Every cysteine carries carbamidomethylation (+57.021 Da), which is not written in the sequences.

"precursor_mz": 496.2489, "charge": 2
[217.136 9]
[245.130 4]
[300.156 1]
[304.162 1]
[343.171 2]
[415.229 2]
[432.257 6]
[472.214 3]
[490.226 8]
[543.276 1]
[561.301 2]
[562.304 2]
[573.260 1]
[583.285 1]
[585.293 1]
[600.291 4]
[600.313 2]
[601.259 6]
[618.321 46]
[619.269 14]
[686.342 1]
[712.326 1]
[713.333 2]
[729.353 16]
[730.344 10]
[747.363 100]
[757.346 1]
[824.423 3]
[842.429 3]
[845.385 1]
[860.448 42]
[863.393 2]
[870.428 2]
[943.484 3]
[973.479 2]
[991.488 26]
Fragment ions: 217.14 a2, 245.13 b2, 300.16 internal-LEG, 343.17 internal-GER, 415.23 y3-NH3, 432.26 y3, 472.21 internal-EGER, 561.30 y4, 600.31 y5-H2O, 618.32 y5, 729.35 y6-H2O, 730.34 y6-NH3, 747.36 y6, 845.39 b7, 860.45 y7, 991.49 precursor
Candidate sequences:
- MLEGEREK	99%
PTMs: none | Elemental formula: C40H70N12O15S | Explained intensity: 82% | Bond coverage: 6 of 7 | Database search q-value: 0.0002 | From protein: Chaperone protein ClpB (clpB, Q9A9T4) | Location: 549-556 | Measured neutral mass: 990.483 Da | Stretches of unproven order: R6-E7

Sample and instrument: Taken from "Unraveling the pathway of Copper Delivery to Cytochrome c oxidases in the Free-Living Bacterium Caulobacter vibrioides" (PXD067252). Origin (species): Caulobacter vibrioides NA1000. Experimental condition: strain: NA1000; material: whole cells. Digestion: trypsin. What were the spectra measured on? timsTOF Pro.